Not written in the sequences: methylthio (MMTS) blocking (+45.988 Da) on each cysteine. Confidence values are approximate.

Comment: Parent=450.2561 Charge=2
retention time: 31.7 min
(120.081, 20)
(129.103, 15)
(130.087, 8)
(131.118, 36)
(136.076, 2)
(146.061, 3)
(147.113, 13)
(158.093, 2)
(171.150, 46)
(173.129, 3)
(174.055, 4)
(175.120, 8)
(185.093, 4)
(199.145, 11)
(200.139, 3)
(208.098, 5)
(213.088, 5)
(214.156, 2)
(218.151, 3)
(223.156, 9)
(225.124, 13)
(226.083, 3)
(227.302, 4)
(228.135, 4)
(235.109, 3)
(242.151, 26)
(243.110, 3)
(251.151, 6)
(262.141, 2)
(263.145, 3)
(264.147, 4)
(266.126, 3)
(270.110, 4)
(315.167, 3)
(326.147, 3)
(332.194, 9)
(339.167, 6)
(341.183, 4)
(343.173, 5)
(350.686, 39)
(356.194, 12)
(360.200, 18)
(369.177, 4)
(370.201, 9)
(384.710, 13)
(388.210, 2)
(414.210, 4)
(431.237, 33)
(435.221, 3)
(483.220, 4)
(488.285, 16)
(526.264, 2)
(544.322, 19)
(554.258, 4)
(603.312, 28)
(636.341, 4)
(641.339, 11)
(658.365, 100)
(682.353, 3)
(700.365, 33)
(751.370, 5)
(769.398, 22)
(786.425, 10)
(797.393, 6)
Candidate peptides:
* LQNLAGQR	secure
PTMs: none
Mass error: -0.9 ppm
Share of listed intensity explained: 42%
Backbone bonds with an ion: 6 of 7
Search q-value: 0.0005
Residues whose order the peaks leave open: G6-Q7
Fragment assignments:
(120.081, 20) "?"
(129.103, 15) "?"
(130.087, 8) "?"
(131.118, 36) "?"
(136.076, 2) "?"
(146.061, 3) "?"
(147.113, 13) "?"
(158.093, 2) "y1-17"
(171.150, 46) "?"
(173.129, 3) "?"
(174.055, 4) "?"
(175.120, 8) "y1"
(185.093, 4) "?"
(199.145, 11) "?"
(200.139, 3) "internal-NL-28"
(208.098, 5) "?"
(213.088, 5) "?"
(214.156, 2) "a2"
(218.151, 3) "?"
(223.156, 9) "?"
(225.124, 13) "b2-17"
(226.083, 3) "?"
(227.302, 4) "?"
(228.135, 4) "internal-NL"
(235.109, 3) "?"
(242.151, 26) "b2"
(243.110, 3) "internal-QN"
(251.151, 6) "?"
(262.141, 2) "?"
(263.145, 3) "?"
(264.147, 4) "?"
(266.126, 3) "?"
(270.110, 4) "?"
(315.167, 3) "?"
(326.147, 3) "?"
(332.194, 9) "?"
(339.167, 6) "b3-17"
(341.183, 4) "?"
(343.173, 5) "y3-17"
(350.686, 39) "?"
(356.194, 12) "b3"
(360.200, 18) "y3"
(369.177, 4) "?"
(370.201, 9) "?"
(384.710, 13) "?"
(388.210, 2) "?"
(414.210, 4) "y4-17"
(431.237, 33) "y4"
(435.221, 3) "?"
(483.220, 4) "?"
(488.285, 16) "?"
(526.264, 2) "?"
(544.322, 19) "y5"
(554.258, 4) "?"
(603.312, 28) "?"
(636.341, 4) "?"
(641.339, 11) "y6-17"
(658.365, 100) "y6"
(682.353, 3) "?"
(700.365, 33) "?"
(751.370, 5) "?"
(769.398, 22) "y7-17"
(786.425, 10) "y7"
(797.393, 6) "?"

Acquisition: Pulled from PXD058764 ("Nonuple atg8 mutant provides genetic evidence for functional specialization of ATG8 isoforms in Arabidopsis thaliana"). Sample organism: Arabidopsis thaliana. The sample: strain: Col-0; material: seedlings, 7-day-old; extract: streptavidin pull-down of biotinylated proteins, on-bead trypsin digest. Proteolysis was carried out with trypsin. MS/MS on Orbitrap Exploris 480, fragmentation by HCD.